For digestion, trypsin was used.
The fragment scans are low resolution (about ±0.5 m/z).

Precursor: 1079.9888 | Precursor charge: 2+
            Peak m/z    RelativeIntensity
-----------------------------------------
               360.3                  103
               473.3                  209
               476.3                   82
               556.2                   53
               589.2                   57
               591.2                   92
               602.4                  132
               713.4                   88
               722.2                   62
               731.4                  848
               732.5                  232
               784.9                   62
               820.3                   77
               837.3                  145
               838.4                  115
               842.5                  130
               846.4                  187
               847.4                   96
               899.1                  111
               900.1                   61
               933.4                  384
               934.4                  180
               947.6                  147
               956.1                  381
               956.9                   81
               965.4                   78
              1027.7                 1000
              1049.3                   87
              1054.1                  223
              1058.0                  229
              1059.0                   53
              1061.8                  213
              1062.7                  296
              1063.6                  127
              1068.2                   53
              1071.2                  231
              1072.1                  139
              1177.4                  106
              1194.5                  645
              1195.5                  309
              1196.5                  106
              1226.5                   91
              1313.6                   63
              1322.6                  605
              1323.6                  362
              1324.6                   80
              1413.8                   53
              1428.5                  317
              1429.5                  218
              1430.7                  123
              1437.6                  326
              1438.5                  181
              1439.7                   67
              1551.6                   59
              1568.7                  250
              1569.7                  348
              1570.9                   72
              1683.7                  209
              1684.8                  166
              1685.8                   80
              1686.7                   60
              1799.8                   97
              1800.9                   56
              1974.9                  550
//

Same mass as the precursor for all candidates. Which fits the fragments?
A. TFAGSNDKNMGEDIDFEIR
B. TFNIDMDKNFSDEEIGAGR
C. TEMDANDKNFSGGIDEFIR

It is B, TFNIDMDKNFSDEEIGAGR. The b and y ion matches total 1 for A, 26 for B and 2 for C.

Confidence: 99%
Fragment matches:
ion	m/z
y4	360.3
y5	473.3
y6	602.4
y7	731.4
y8	846.4
y9	933.4
y11	1194.5
y12	1322.6
y13	1437.6
y14	1568.7
y14²⁺	784.9
y15	1683.7
y15²⁺	842.5
y16²⁺	899.1
y17²⁺	956.1
b4	476.3
b5	591.2
b6	722.2
b7	837.3
b8	965.4
b10	1226.5
b11	1313.6
b12	1428.5
b14	1686.7
b15	1799.8
y7-H2O	713.4
y11-NH3	1177.4
y14-NH3	1551.6
b7-NH3	820.3
precursor-H2O²⁺	1071.2
y7+i	732.5
y8+i	847.4
y9+i	934.4
y11+i	1195.5
y12+i	1323.6
b12+i	1429.5
y13+i	1438.5
y15+i	1684.8
b15+i	1800.9